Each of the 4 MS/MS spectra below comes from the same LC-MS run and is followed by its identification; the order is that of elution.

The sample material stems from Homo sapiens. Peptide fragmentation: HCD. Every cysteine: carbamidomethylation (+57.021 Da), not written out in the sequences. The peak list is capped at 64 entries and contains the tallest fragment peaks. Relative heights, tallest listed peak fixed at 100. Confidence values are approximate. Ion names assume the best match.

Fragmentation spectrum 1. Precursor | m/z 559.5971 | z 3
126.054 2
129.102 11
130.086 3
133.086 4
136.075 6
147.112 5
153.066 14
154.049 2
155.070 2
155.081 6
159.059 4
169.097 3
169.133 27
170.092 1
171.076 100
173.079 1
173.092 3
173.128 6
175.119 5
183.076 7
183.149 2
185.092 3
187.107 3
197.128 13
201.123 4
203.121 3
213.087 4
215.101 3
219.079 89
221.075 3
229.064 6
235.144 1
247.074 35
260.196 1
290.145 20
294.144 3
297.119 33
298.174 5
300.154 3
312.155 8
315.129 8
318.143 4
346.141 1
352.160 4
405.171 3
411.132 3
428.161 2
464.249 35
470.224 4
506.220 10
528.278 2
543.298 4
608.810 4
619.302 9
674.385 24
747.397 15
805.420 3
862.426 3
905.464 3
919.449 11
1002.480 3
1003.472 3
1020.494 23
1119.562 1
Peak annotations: [(290.145, "y2 +RD"), (405.171, "y3 +D"), (506.220, "y4 +T"), (619.302, "y5 +L"), (747.397, "y6 +K"), (862.426, "y7 +D"), (919.449, "y8 +G"), (1020.494, "y9 +T"), (1119.562, "y10 +V"), (608.810, "y11 2+ +P"), (247.074, "b2 +DM"), (346.141, "b3 +V"), (1002.480, "y9-H2O"), (1003.472, "y9-NH3"), (229.064, "b2-H2O"), (219.079, "a2"), (298.174, "PVT internal"), (312.155, "VDP internal"), (470.224, "PVTGD internal")]
Leading candidate: DMVDPVTGDKLTDRD (almost certain)
Monoisotopic mass: 1675.7723 Da; Mass error: -1.7 ppm; Protein: Nitric oxide synthase-interacting protein (NOSIP, Q9Y314); Protein positions: 258-272; Protein's organism: Homo sapiens; Measured neutral mass: 1675.769 Da

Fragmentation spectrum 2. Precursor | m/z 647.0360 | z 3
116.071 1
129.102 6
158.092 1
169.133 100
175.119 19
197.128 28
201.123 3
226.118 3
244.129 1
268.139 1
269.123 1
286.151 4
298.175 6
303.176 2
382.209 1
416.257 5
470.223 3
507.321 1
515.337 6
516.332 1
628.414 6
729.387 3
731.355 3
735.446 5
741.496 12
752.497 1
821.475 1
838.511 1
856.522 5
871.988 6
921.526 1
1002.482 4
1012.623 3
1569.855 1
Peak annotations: [(175.119, "y1 +R"), (303.176, "y2 +Q"), (416.257, "y3 +L"), (628.414, "y5 +IV"), (741.496, "y6 +I"), (856.522, "y7 +D"), (1012.623, "y8 +R"), (735.446, "y12 2+"), (871.988, "y15 2+ +TGD"), (921.526, "y16 2+ +V"), (197.128, "b2 +PV"), (298.175, "b3 +T"), (470.223, "b5 +GD"), (158.092, "y1-NH3"), (286.151, "y2-NH3"), (838.511, "y7-H2O"), (169.133, "a2"), (201.123, "VT internal"), (244.129, "DK internal")]
Leading candidate: PVTGDKLTDRDIIVLQR (almost certain)
Monoisotopic mass: 1938.0898 Da; Mass error: -1.9 ppm; Protein: Nitric oxide synthase-interacting protein (NOSIP, Q9Y314); Protein positions: 262-278; Protein's organism: Homo sapiens; Measured neutral mass: 1938.086 Da

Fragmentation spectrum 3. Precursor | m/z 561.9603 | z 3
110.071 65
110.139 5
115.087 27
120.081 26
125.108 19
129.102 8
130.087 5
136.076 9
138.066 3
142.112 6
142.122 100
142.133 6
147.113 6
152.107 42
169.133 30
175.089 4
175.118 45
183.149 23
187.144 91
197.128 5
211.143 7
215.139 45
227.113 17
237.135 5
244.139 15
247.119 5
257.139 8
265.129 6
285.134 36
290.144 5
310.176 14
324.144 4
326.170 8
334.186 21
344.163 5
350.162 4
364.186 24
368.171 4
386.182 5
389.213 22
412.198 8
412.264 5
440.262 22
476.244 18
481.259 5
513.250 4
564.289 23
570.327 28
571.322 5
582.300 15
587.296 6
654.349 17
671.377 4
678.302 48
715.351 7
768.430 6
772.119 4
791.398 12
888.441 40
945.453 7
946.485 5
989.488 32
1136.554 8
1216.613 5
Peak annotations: [(175.118, "y1 +R"), (290.144, "y2 +D"), (389.213, "y3 +V"), (476.244, "y4 +S"), (678.302, "y6 +DS"), (888.441, "y8 +PL"), (989.488, "y9 +T"), (1136.554, "y10 +F"), (215.139, "b2 +LT"), (197.128, "b2-H2O"), (187.144, "a2"), (183.149, "PL-CO internal"), (211.143, "PL internal"), (237.135, "VH internal"), (257.139, "HF-CO internal"), (285.134, "HF internal"), (326.170, "PLD internal"), (334.186, "PVH internal"), (368.171, "HFT-H2O internal"), (386.182, "HFT internal"), (582.300, "PVHFT internal"), (110.071, "imm H"), (120.081, "imm F")]
Leading candidate: LTPVHFTPLDSSVDR (almost certain)
Monoisotopic mass: 1682.8628 Da; Mass error: -2.2 ppm; Protein: Nitric oxide synthase-interacting protein (NOSIP, Q9Y314); Protein positions: 197-211; Protein's organism: Homo sapiens; Measured neutral mass: 1682.859 Da

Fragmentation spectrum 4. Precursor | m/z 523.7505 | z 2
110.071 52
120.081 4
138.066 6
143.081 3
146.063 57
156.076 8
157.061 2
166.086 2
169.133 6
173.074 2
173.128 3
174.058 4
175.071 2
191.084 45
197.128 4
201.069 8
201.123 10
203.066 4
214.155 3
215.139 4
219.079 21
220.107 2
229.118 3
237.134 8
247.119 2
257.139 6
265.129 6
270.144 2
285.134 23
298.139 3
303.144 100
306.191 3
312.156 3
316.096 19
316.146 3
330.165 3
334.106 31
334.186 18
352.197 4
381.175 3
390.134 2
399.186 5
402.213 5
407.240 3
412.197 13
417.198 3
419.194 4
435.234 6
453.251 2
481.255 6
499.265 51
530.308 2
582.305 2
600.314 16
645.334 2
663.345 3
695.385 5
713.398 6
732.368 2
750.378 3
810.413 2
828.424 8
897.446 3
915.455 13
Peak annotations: [(166.086, "y1 +F"), (303.144, "y2 +H"), (402.213, "y3 +V"), (499.265, "y4 +P"), (600.314, "y5 +T"), (713.398, "y6 +L"), (828.424, "y7 +D"), (915.455, "y8 +S"), (219.079, "b2 +MS"), (334.106, "b3 +D"), (285.134, "y2-H2O"), (481.255, "y4-H2O"), (582.305, "y5-H2O"), (695.385, "y6-H2O"), (810.413, "y7-H2O"), (897.446, "y8-H2O"), (201.069, "b2-H2O"), (316.096, "b3-H2O"), (191.084, "a2"), (169.133, "PV-CO internal"), (175.071, "SD-CO internal"), (197.128, "PV internal"), (201.123, "DL-CO internal"), (203.066, "SD internal"), (215.139, "LT internal"), (229.118, "DL internal"), (237.134, "VH internal"), (312.156, "DLT-H2O internal"), (330.165, "DLT internal"), (334.186, "PVH internal"), (417.198, "SDLT internal"), (435.234, "TPVH internal"), (110.071, "imm H"), (120.081, "imm F")]
Leading candidate: MSDLTPVHF (almost certain)
Monoisotopic mass: 1045.4903 Da; Mass error: -3.6 ppm; Protein: Nitric oxide synthase-interacting protein (NOSIP, Q9Y314); Protein positions: 194-202; Protein's organism: Homo sapiens; Measured neutral mass: 1045.486 Da